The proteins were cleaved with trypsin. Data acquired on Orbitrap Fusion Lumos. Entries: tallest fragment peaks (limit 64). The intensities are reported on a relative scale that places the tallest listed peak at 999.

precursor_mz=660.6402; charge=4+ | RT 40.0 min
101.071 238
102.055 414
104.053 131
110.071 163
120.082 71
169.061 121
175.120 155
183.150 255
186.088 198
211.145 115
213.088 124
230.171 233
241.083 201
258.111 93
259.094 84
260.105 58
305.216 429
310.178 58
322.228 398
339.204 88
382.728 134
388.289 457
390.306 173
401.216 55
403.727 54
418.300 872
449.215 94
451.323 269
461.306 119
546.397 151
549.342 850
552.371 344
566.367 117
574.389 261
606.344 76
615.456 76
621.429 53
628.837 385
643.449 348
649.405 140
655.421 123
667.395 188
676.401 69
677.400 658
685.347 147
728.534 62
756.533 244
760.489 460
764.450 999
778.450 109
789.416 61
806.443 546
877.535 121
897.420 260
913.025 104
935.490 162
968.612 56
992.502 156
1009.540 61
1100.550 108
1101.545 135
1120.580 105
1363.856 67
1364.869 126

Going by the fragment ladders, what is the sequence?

Converting the precursor at m/z 660.6402 (4+) to neutral mass gives 2638.532 Da.

From a start of water plus a proton (19.018), the y ions read from the C-terminal end:
y1 451.323: +432.305 = K(+304.21)
y2 552.371: +101.048 = T
y3 667.395: +115.024 = D
y4 764.450: +97.055 = P
y5 877.535: +113.085 = L/I
Delta (MH+ - last y): 1762.00 = residues left unassigned

b series | from N-terminus | start H+ (1.007):
b1 418.300: +417.293 = L/I with the terminal +304.21
b2 549.342: +131.042 = M
b3 677.400: +128.058 = Q
b4 806.443: +129.043 = E
b5 935.490: +129.047 = E
b6 992.502: +57.012 = G
b7 1120.580: +128.078 = Q

The complement of y 877.535 lies 642.43 from b 1120.580: residues left unassigned

From these steps alone: [TMTpro]-LMQEEGQ[gap 642.43]LPDTK[TMTpro]. Leu and Ile weigh the same, so both are written L.

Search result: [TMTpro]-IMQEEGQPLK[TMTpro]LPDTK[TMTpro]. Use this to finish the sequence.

PLK[TMTpro] accounts for the 642.43 gap (calc. 642.439).
The whole peptide comes to 2638.519 Da, against 2638.532 measured.

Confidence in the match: 0.99
What each peak is: 101.07: imm(Q); 102.06: imm(E); 104.05: imm(M); 183.15: internal PL-CO; 186.09: internal GQ; 211.15: internal PL; 213.09: internal PD; 241.08: internal EE-H2O; 258.11: internal QE; 259.09: internal EE; 260.11: internal MQ; 305.22: tag ion; 339.20: internal QPL; 382.73: y(4)++; 390.31: a(1); 418.30: b(1); 451.32: y(1); 546.40: internal LK[TMTpro]; 549.34: b(2); 552.37: y(2); 643.45: internal PLK[TMTpro]; 649.41: a(3); 655.42: y(6)++; 667.40: y(3); 677.40: b(3); 756.53: internal PLK[TMTpro]L; 760.49: y(8)++; 764.45: y(4); 778.45: a(4); 789.42: b(4)-NH3; 806.44: b(4); 877.54: y(5); 935.49: b(5); 968.61: internal PLK[TMTpro]LPD; 992.50: b(6); 1120.58: b(7)